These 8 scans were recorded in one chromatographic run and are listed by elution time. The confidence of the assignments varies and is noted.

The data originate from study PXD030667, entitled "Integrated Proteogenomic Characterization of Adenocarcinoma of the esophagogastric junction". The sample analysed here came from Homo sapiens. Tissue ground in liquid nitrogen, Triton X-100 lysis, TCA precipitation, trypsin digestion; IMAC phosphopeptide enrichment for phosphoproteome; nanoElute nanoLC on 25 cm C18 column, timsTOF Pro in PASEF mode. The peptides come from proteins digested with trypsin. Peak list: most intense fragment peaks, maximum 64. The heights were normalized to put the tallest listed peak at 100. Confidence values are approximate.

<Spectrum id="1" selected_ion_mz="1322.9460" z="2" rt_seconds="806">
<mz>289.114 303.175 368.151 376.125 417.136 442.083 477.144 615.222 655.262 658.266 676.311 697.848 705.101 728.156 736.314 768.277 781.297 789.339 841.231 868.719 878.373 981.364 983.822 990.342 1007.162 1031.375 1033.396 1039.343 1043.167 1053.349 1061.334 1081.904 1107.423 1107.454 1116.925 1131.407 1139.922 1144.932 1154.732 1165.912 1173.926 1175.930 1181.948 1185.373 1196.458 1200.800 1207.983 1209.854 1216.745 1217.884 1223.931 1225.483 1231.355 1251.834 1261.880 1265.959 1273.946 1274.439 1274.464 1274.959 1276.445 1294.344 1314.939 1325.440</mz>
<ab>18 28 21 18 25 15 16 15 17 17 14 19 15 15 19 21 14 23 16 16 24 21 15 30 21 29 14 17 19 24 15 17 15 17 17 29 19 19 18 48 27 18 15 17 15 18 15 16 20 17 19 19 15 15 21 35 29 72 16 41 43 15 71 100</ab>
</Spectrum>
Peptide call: EASPSNSC[Carbamidomethyl]QDS[Phospho]TDTES[Phospho]NNEEQR
Assignment confidence: 15%
Runners-up: EASPSNSC[Carbamidomethyl]QDSTDT[Phospho]ES[Phospho]NNEEQR (prob. 10%); EASPSNSC[Carbamidomethyl]QDST[Phospho]DTES[Phospho]NNEEQR (prob. 5%); EAS[Phospho]PSNSC[Carbamidomethyl]QDSTDTES[Phospho]NNEEQR (prob. 5%); other (prob. 65%)
Too few site-determining ions to place the modification firmly.
Assignments for the first candidate: 303.18 y2 | 789.34 y6 | 658.27 y5-NH3 | 1173.93 y20-H3PO4 2+ | 655.26 b7-H2O | 1273.95 p-H3PO4 2+ | 1274.44 p-H3PO4 2+ isotope

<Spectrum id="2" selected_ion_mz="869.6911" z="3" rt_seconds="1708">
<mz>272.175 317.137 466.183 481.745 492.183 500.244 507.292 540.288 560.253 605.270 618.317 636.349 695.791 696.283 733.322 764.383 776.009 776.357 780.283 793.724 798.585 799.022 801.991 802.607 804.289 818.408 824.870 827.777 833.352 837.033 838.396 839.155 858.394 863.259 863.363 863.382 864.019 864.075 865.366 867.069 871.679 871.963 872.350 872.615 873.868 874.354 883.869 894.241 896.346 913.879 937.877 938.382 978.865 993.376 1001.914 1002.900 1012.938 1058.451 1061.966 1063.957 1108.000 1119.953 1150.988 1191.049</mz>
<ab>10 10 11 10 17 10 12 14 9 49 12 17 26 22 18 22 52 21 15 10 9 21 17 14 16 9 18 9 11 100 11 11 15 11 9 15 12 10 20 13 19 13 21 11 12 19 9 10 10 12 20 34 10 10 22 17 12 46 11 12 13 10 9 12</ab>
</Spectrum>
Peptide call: GGS[Phospho]PIIQEPEEPSEHREESS[Phospho]PR
Assignment confidence: 60%
Runners-up: GGS[Phospho]PIIQEPEEPS[Phospho]EHREESSPR (prob. 15%); GGS[Phospho]PIIQEPEEPSEHREES[Phospho]SPR (prob. 10%)
Too few site-determining ions to place the modification firmly.
Assignments for the first candidate: 272.18 y2 | 695.79 y11 2+ | 937.88 y15 2+ | 1001.91 y16 2+ | 1058.45 y17 2+ | 492.18 b5 | 605.27 b6 | 733.32 b7 | 507.29 b6-H3PO4 | 764.38 b8-H3PO4 | 837.03 p-H3PO4 3+ | 864.02 p-NH3 3+ | 938.38 y15 2+ isotope

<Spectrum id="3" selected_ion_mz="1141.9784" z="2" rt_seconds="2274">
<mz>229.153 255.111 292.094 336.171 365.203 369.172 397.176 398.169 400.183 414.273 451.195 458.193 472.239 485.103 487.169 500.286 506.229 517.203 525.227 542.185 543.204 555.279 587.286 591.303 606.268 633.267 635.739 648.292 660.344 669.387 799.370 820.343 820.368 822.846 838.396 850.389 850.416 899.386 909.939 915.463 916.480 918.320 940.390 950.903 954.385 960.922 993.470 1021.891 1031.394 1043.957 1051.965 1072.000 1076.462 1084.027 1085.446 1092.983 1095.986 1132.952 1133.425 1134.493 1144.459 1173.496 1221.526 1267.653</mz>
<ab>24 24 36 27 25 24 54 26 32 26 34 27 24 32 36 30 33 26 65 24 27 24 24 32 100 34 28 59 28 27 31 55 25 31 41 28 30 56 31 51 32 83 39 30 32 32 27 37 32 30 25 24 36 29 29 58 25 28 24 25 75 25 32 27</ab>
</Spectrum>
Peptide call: T[Phospho]PESQPDT[Phospho]PPGTPLVSQDEK
Assignment confidence: 80%
Runners-up: TPES[Phospho]QPDT[Phospho]PPGTPLVSQDEK (prob. 5%)
Too few site-determining ions to place the modification firmly.
Assignments for the first candidate: 606.27 y5 | 915.46 y8 | 1267.65 y12 | 397.18 b4-H3PO4 | 525.23 b5-H3PO4 | 918.32 b8-H3PO4 | 1092.98 p-H3PO4 2+ | 1132.95 p-H2O 2+

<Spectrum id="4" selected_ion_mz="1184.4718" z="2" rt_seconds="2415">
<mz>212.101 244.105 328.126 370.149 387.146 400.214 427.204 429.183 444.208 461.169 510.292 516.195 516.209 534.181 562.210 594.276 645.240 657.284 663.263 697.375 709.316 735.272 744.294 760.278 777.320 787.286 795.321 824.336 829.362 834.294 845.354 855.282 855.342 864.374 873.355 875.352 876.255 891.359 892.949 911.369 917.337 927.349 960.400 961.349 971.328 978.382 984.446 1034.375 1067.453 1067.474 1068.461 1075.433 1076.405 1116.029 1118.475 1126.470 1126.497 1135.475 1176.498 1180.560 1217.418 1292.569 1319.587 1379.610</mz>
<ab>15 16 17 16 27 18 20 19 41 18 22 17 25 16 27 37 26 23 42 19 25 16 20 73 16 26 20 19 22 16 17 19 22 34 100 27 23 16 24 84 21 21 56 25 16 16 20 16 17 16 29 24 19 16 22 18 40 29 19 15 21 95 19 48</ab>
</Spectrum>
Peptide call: DTTS[Phospho]FEDISPQGVSDDSSTGSR
Assignment confidence: 50%
Runners-up: DTT[Phospho]SFEDISPQGVSDDSSTGSR (prob. 20%); DT[Phospho]TSFEDISPQGVSDDSSTGSR (prob. 15%)
Too few site-determining ions to place the modification firmly.
Assignments for the first candidate: 594.28 y6 | 709.32 y7 | 824.34 y8 | 911.37 y9 | 1067.45 y11 | 1292.57 y13 | 1379.61 y14 | 876.26 b7 | 387.15 b4-H3PO4 | 663.26 b6-H3PO4 | 891.36 b8-H3PO4 | 971.33 b8-H2O | 1135.48 p-H3PO4 2+

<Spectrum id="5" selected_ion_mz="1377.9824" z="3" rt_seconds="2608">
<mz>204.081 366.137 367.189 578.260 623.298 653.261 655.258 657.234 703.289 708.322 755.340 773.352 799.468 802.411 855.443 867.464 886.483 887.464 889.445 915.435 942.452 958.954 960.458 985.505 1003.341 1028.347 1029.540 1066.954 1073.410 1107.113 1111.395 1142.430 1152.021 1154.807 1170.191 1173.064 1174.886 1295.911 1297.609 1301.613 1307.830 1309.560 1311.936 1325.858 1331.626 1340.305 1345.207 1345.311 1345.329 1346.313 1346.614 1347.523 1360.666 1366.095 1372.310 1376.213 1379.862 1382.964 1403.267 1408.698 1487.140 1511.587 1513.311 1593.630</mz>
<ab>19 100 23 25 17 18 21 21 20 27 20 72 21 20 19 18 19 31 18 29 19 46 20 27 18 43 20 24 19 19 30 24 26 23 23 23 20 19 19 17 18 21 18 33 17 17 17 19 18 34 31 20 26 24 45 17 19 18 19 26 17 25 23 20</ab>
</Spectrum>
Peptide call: VT[Phospho]PDHVQNTATLEITSPTTESPHSYTSTAVIPNC[Carbamidomethyl]GTPK
Assignment confidence: 20%
Runners-up: VTPDHVQNTATLEITS[Phospho]PTTESPHSYTSTAVIPNC[Carbamidomethyl]GTPK (prob. 15%); VTPDHVQNT[Phospho]ATLEITSPTTESPHSYTSTAVIPNC[Carbamidomethyl]GTPK (prob. 10%); VTPDHVQNTAT[Phospho]LEITSPTTESPHSYTSTAVIPNC[Carbamidomethyl]GTPK (prob. 5%); other (prob. 50%)
Too few site-determining ions to place the modification firmly.
Assignments for the first candidate: 773.35 y7 | 985.51 y9 | 915.44 y17 2+ | 958.95 y18 2+ | 1173.06 y22 2+ | 1152.02 b21 2+ | 755.34 y7-H2O | 1345.31 p-H3PO4 3+ | 1372.31 p-NH3 3+

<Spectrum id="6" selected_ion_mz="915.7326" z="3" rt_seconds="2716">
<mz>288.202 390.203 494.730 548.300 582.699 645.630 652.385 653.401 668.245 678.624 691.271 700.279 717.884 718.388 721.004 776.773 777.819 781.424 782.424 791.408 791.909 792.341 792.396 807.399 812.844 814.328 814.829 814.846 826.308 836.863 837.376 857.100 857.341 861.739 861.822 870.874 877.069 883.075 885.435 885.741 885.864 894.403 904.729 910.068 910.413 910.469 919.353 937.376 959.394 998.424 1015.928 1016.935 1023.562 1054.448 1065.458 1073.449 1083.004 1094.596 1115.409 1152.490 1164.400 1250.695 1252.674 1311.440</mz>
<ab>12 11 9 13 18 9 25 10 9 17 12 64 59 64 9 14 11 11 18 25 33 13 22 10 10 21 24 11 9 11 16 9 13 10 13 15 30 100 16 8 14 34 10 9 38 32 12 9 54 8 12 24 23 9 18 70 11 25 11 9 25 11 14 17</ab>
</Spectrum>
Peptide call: RQES[Phospho]SS[Phospho]SLEM[Oxidation]PSGVALEEGAHVLR
Assignment confidence: 30%
Runners-up: RQES[Phospho]SSS[Phospho]LEM[Oxidation]PSGVALEEGAHVLR (prob. 30%); RQESS[Phospho]S[Phospho]SLEM[Oxidation]PSGVALEEGAHVLR (prob. 15%); RQESS[Phospho]SS[Phospho]LEM[Oxidation]PSGVALEEGAHVLR (prob. 10%); other (prob. 15%)
Too few site-determining ions to place the modification firmly.
Assignments for the first candidate: 288.20 y2 | 652.39 y6 | 781.42 y7 | 910.47 y8 | 1023.56 y9 | 1094.60 y10 | 1250.70 y12 | 717.88 y14 2+ | 791.41 y15 2+ | 1083.00 y20 2+ | 668.25 b5 | 1164.40 b9 | 582.70 b9 2+ | 1311.44 b10 | 776.77 b13 2+ | 826.31 b14 2+ | 861.82 b15 2+ | 937.38 b8-H3PO4 | 812.84 b15-H3PO4 2+ | 998.42 b18-H3PO4 2+ | 883.08 p-H3PO4 3+ | 894.40 p-CH4SO 3+ | 910.07 p-NH3 3+ | 718.39 y14 2+ isotope | 791.91 y15 2+ isotope

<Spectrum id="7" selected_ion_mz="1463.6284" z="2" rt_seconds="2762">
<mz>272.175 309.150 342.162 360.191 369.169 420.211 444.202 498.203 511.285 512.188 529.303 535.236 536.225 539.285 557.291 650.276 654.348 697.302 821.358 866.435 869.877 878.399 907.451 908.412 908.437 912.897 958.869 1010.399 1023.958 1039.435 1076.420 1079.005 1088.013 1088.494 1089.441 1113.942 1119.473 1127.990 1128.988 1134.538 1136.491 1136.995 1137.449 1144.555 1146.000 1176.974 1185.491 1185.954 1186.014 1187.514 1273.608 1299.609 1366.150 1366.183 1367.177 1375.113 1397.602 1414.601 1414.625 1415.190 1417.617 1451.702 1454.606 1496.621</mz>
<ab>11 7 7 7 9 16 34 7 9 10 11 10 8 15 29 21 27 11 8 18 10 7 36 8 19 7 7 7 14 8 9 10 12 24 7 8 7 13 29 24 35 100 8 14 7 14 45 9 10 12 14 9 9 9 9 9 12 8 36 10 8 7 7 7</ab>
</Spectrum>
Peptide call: TGDLGIPPNPEDRS[Phospho]PS[Phospho]PEPIYNSEGK
Assignment confidence: 90%
Runners-up: none
Assignments: 420.21 y4 | 697.30 y6 | 907.45 y8 | 1397.60 y12 | 1185.49 y20 2+ | 444.20 b5 | 557.29 b6 | 654.35 b7 | 1010.40 b18 2+ | 1299.61 y12-H3PO4 | 1039.44 y18-H3PO4 2+ | 1136.49 y20-H3PO4 2+ | 1176.97 y20-NH3 2+ | 539.29 b6-H2O | 1414.63 p-H3PO4 2+ | 1454.61 p-H2O 2+ | 650.28 internal PPNPED

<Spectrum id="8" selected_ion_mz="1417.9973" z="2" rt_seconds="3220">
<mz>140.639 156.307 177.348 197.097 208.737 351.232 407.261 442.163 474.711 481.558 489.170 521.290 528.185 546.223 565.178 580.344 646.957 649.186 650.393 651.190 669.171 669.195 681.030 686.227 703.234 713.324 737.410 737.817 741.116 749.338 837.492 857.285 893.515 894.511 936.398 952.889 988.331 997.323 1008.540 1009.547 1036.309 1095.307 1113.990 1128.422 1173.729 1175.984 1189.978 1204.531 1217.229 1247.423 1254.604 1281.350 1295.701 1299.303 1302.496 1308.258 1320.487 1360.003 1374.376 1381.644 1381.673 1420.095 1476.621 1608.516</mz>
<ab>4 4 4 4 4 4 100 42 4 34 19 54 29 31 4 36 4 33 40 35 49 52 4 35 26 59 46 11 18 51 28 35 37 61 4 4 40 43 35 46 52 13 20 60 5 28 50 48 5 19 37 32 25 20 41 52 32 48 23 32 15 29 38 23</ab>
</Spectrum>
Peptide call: NEEDS[Phospho]EGSS[Phospho]DEDEDEDGVSAATFLK
Assignment confidence: 40%
Runners-up: NEEDS[Phospho]EGS[Phospho]SDEDEDEDGVSAATFLK (prob. 35%); NEEDSEGS[Phospho]S[Phospho]DEDEDEDGVSAATFLK (prob. 15%)
Too few site-determining ions to place the modification firmly.
Assignments for the first candidate: 407.26 y3 | 650.39 y6 | 737.41 y7 | 893.52 y9 | 1008.54 y10 | 1381.64 y13 | 686.23 b6-H3PO4